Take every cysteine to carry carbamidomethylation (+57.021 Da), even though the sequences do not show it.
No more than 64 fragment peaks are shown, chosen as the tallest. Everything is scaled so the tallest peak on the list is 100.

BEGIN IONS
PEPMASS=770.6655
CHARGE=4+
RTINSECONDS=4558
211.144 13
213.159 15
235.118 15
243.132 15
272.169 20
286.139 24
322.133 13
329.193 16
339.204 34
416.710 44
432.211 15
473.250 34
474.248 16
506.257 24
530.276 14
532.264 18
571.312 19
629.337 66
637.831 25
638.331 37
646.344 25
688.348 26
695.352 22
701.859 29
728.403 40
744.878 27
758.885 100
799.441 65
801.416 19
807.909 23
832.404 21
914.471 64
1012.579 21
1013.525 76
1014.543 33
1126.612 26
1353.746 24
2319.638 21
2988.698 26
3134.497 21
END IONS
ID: HAMEIIHLLTDQNPIQVIVDAVVNSGPR
How sure: near certain
Next best: none close
Modified residues: none
Elemental formula: C135H223N39O41S
Share of listed intensity explained: 73%
Bonds covered: 15 of 27
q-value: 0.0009
Stretches of unproven order: H1-I6, L9-D11, P14-I15, Q16-V17, V23-S25, P27-R28
Peak labels: [(272.17, "y(2)"), (329.19, "y(3)"), (629.34, "y(6)"), (728.40, "y(7)"), (799.44, "y(8)"), (914.47, "y(9)"), (1013.53, "y(10)"), (1126.61, "y(11)"), (1353.75, "y(13)"), (695.35, "b(6)"), (832.40, "b(7)"), (416.71, "b(7)++"), (473.25, "b(8)++"), (637.83, "b(11)++"), (701.86, "b(12)++"), (758.89, "b(13)++"), (506.26, "b(13)+++"), (322.13, "b(3)-H2O"), (571.31, "b(10)-H2O++"), (211.14, "int. PI"), (213.16, "int. VI"), (243.13, "int. EI"), (286.14, "int. VDA"), (339.20, "int. PIQ"), (638.33, "b(11)++ M+1")]

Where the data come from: Proteins were subjected to digestion with trypsin. Acquired with HCD fragmentation.